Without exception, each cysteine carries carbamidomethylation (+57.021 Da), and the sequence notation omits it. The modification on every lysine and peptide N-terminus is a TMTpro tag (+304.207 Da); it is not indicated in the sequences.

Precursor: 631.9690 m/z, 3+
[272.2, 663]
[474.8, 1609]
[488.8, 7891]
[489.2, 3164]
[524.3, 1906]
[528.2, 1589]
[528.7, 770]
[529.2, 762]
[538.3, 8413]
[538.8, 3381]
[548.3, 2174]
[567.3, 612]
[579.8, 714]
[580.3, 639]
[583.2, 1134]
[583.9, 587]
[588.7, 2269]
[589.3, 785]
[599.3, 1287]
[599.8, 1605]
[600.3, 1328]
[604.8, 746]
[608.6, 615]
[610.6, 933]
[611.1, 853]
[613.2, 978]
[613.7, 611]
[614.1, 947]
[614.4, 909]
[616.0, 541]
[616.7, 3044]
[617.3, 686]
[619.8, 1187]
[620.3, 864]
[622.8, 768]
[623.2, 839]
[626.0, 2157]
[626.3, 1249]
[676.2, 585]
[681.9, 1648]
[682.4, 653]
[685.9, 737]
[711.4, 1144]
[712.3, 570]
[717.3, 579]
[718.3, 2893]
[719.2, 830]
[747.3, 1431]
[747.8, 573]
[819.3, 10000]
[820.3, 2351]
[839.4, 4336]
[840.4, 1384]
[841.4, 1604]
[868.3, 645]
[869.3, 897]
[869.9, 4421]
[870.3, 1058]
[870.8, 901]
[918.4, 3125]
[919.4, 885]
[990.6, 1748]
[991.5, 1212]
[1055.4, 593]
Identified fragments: 819.3 y8, 538.3 b7^2+, 488.8 b6^2+, 869.9 b14^2+, 839.4 b5, 918.4 y9, 718.3 y7, 820.3 y8 M+1, 588.7 b8^2+, 548.3 b3, 626.0 prec-H2O^3+, 681.9 b10^2+, 841.4 b13^2+, 528.2 y10^2+, 747.3 b11^2+, 840.4 b5 M+1, 711.4 b4, 583.2 y11-H2O^2+, 919.4 y9 M+1, 719.2 y7 M+1, 579.8 b8-H2O^2+, 617.3 b9^2+, 1055.4 y10, 712.3 b4 M+1
Interpretation: SGVYQHVTGEMMGGH (prob. 0.99)
Modified residues: only the fixed ones | Elemental formula: C74[13C]7H125N21[15N]2O25S2 | Monoisotopic mass: 1892.8834 Da | Explained intensity: 59% | Bonds covered: 11 of 14 | Observed mass: 1892.885 Da | Termini: one end was not made by the enzyme

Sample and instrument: Origin (species): Macaca mulatta. Sample conditions: run type: fraction series; material: seminal fluid; mixed conditions: pre-THC, moderate THC, heavy THC and post-discontinuation samples plus pooled reference. The peptides result from digestion with trypsin. Measured on Orbitrap Fusion. Fragment tolerance: 0.5 m/z.